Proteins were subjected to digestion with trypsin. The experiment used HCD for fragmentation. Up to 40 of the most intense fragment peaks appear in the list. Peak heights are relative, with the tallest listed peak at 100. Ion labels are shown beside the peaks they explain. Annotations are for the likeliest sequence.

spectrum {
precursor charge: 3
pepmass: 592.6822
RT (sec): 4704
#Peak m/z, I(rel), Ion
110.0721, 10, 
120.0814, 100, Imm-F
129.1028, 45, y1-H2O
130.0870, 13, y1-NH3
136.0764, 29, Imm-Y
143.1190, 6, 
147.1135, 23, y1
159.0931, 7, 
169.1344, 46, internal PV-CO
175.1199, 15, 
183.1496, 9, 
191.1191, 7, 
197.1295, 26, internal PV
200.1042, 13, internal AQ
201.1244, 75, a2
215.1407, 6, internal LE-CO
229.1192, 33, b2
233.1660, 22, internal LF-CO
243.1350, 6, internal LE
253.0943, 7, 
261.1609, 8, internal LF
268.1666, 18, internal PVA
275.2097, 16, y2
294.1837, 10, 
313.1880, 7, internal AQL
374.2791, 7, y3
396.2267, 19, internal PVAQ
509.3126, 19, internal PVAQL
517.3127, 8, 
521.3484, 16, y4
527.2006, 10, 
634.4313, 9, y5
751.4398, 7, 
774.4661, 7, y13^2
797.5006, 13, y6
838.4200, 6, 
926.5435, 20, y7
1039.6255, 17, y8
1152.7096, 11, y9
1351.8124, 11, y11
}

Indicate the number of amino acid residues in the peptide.
Residue count: 15.

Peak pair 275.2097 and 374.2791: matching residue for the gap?
Gap of 99.0694 observed, consistent with residue mass 99.0684 for valine (V).

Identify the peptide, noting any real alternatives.
1) VEPVAQLLEYLFVKK (prob. 0.99)

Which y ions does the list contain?
y1, y2, y3, y4, y5, y6, y7, y8, y9, y11 and y13.

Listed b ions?
b2.

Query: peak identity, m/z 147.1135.
The peak at m/z 147.1135 is assigned to y1, which represents the last residue (K), charge 1+.

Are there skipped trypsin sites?
Yes: after K14 (1 in all).